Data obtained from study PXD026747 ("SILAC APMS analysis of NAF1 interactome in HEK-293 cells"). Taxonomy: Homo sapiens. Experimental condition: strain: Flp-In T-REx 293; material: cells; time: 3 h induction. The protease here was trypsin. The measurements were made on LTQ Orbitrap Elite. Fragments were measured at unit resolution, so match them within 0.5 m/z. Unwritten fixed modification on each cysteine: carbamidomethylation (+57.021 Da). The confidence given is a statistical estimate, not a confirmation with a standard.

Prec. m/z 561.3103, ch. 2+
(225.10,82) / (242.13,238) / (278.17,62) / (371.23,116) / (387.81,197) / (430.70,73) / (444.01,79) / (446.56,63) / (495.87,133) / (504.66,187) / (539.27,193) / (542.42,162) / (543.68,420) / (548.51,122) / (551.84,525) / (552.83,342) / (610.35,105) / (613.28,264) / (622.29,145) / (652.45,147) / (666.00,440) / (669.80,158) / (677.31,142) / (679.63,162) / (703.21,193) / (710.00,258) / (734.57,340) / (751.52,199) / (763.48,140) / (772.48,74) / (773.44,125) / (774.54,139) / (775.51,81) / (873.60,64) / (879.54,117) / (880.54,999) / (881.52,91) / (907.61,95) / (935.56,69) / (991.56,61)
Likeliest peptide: LQEVDSLWK(+4), probability 0.99
Chemical formula: C51H76[2H]4N12O16
Calculated mass: 1120.6066 Da
Precursor mass error: -0.5 ppm
Bonds covered: 3 of 8
Source protein: Nucleolar protein 58 (NOP58, Q9Y2X3)
Protein's organism: Homo sapiens
Neutral mass: 1120.606 Da
Stretches of unproven order: L1-Q2, D5-K9
Explained peaks: 225.10 = b2-NH3; 242.13 = b2; 371.23 = b3; 551.84 = prec-H2O^2+; 652.45 = y5; 751.52 = y6; 880.54 = y7; 881.52 = y7 13C; 991.56 = y8-NH3